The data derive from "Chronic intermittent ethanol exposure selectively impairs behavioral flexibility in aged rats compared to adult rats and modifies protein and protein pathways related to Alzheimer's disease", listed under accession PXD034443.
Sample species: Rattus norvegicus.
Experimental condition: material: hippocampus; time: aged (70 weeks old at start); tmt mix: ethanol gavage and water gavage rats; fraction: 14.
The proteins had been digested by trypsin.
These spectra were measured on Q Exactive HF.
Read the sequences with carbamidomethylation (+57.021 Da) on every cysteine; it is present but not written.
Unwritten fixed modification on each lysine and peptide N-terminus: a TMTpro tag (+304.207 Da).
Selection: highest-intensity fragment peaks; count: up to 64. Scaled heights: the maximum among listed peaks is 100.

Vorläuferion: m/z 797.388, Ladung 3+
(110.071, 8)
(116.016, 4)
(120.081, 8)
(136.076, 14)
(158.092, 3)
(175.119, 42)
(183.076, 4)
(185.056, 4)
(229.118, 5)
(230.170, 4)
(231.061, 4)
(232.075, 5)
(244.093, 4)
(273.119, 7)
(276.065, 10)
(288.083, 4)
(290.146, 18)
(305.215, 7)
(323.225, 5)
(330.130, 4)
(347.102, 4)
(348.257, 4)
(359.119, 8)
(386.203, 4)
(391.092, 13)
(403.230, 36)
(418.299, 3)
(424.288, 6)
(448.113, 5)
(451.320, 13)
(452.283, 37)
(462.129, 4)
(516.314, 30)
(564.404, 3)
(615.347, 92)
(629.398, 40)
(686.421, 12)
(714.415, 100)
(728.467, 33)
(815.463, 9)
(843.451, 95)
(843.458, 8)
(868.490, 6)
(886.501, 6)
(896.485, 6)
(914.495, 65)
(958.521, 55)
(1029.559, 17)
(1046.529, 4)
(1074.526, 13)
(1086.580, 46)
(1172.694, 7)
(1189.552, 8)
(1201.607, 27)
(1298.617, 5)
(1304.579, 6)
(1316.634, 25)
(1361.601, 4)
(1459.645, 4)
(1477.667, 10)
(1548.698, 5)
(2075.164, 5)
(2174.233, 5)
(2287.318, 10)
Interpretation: FYVEACDDGADDVLIIDR (0.99)
PTMs: only the fixed ones
Chemical formula: C98[13C]7H161N23[15N]2O36S
Protein: Phosphatidylinositol-3-phosphatase SAC1 (Sacm1l, Q9ES21)
Species: Rattus norvegicus
Neutral mass: 2389.142 Da
Labelled peaks: 120.081 (immonium F); 136.076 (immonium Y); 158.092 (y1-NH3); 175.119 (y1); 229.118 (internal VE); 231.061 (internal DD); 232.075 (internal AC); 244.093 (internal DGA); 273.119 (y2-NH3); 276.065 (internal CD); 288.083 (internal DDG); 290.146 (y2); 305.215 (cleaved tag); 330.130 (internal DDV); 347.102 (internal ACD); 359.119 (internal DDGA); 386.203 (y3-NH3); 391.092 (internal CDD); 403.230 (y3); 424.288 (a1); 448.113 (internal CDDG); 452.283 (b1); 462.129 (internal ACDD); 516.314 (y4); 615.347 (b2); 629.398 (y5); 686.421 (a3); 714.415 (b3); 728.467 (y6); 815.463 (a4); 843.458 (b4); 886.501 (a5); 896.485 (b5-H2O); 914.495 (b5); 958.521 (y8); 1029.559 (y9); 1046.529 (a6); 1074.526 (b6); 1086.580 (y10); 1189.552 (b7); 1201.607 (y11); 1298.617 (y12-H2O); 1304.579 (b8); 1316.634 (y12); 1361.601 (b9); 1459.645 (y13-NH3)